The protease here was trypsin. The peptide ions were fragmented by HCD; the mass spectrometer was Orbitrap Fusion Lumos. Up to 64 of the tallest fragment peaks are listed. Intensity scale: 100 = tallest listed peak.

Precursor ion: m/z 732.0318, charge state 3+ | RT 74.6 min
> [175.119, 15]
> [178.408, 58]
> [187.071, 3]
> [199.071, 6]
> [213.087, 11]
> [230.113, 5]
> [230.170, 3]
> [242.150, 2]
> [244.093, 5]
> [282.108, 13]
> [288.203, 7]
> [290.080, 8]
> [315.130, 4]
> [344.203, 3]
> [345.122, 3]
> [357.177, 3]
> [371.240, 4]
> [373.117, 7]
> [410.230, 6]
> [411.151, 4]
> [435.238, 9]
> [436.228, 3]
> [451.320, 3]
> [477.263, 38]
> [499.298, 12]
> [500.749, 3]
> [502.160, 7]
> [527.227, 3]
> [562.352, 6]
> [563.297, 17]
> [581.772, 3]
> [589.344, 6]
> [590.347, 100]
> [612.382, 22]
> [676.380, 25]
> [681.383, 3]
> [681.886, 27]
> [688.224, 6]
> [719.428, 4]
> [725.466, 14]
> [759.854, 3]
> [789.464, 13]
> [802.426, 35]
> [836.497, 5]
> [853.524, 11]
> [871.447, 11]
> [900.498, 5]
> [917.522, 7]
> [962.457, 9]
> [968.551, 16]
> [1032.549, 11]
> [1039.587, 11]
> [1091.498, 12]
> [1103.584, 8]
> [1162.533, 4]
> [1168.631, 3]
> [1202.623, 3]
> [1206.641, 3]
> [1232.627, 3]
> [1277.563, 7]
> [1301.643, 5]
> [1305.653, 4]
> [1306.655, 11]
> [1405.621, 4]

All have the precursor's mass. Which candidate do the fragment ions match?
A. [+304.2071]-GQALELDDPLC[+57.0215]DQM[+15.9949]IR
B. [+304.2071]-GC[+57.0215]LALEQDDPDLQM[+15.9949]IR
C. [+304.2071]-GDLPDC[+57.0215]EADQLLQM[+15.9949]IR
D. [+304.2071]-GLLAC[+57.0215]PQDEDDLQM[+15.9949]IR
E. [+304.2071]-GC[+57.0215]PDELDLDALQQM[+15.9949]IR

Answer: C ([+304.2071]-GDLPDC[+57.0215]EADQLLQM[+15.9949]IR). Matched b and y ions stand at 4 for A, 5 for B, 18 for C, 5 for D and 6 for E.

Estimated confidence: very high
Fragment assignments: y1 = 175.119, internal AD = 187.071, internal PD = 213.087, internal QL = 242.150, internal DQ = 244.093, y2 = 288.203, internal C[+57.0215]E = 290.080, internal ADQ = 315.130, internal DQL = 357.177, y3-CH4SO = 371.240, internal PDC[+57.0215] = 373.117, y3 = 435.238, b2 = 477.263, y4-CH4SO = 499.298, internal PDC[+57.0215]E = 502.160, a3 = 562.352, y4 = 563.297, b3 = 590.347, y5-CH4SO = 612.382, y5 = 676.380, internal PDC[+57.0215]EAD = 688.224, y6-CH4SO = 725.466, y6 = 789.464, b5 = 802.426, y7-CH4SO = 853.524, y7-NH3 = 900.498, y7 = 917.522, b6 = 962.457, y8-CH4SO = 968.551, y8 = 1032.549, y9-CH4SO = 1039.587, b7 = 1091.498, y9 = 1103.584, b8 = 1162.533, y10-CH4SO = 1168.631, y10 = 1232.627, b9 = 1277.563, b10 = 1405.621